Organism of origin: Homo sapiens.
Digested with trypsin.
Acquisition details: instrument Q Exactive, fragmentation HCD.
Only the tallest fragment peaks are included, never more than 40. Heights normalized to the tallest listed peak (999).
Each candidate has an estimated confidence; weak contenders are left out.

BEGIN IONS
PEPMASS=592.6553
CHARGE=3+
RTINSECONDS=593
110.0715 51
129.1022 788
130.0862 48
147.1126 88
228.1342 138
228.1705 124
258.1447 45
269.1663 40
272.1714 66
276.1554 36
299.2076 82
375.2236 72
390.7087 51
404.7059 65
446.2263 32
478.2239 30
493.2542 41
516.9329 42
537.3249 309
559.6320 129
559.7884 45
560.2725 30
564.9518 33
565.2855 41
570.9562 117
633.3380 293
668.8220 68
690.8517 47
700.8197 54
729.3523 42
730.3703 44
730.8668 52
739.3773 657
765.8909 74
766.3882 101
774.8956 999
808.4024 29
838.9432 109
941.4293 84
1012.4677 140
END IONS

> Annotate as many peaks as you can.
imm(H) (110.0715), b2 (228.1705), y4(2+) (269.1663), y2 (272.1714), b3 (299.2076), y12(3+) (493.2542), y13(3+) (516.9329), y4 (537.3249), y14(3+) (559.6320), y10(2+) (633.3380), y11(2+) (690.8517), y12-H2O(2+) (730.3703), y12-NH3(2+) (730.8668), y12(2+) (739.3773), y13-H2O(2+) (765.8909), y13-NH3(2+) (766.3882), y13(2+) (774.8956), y14(2+) (838.9432)

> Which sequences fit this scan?
VKAPDNRETLDHKPR
Match probability: 99%